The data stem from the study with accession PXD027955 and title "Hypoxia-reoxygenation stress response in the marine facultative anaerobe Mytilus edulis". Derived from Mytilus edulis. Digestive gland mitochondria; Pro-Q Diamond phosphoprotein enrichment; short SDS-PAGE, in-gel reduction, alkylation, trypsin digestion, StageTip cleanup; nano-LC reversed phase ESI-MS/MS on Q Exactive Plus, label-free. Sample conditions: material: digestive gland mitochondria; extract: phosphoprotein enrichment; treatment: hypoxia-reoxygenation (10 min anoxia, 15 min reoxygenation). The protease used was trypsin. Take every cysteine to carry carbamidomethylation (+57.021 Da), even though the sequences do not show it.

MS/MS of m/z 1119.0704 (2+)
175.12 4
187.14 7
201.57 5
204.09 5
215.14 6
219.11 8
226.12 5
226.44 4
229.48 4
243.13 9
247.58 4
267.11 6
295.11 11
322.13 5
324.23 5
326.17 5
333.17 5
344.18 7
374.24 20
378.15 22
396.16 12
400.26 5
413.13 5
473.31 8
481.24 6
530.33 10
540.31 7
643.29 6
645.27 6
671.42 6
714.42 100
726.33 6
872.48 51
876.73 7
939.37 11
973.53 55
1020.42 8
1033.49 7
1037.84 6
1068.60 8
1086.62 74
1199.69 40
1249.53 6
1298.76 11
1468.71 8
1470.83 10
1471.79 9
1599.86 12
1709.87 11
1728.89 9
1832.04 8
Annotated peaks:
187.14	int(TL-CO)
215.14	int(TL)
243.13	int(LE)
267.11	a2
295.11	b2
374.24	y4
378.15	b3-H2O
396.16	b3
473.31	y5
530.33	y6
714.42	y8
872.48	y10
939.37	b8
973.53	y11
1020.42	b9-H2O
1068.60	y12-H2O
1086.62	y12
1199.69	y13
1298.76	y14
1470.83	y16
1599.86	y17
1728.89	y18
Best candidate: YMTLEEGDVILTGTPSGVGGLK
Est. probability: 99%
Other candidates: none
Mods: none | Formula: C98H161N23O34S | Calculated mass: 2236.1297 Da | Matched intensity: 74% | Backbone bonds with an ion: 14 of 21 | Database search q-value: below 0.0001 | Source protein: Oxaloacetate tautomerase FAHD1, mitochondrial (MEDL_37561, A0A8S3T1B3) | Taxon: Mytilus edulis | Residues whose order the peaks leave open: Y1-M2, G7-D8, G13-T14, P15-S16, G19-K22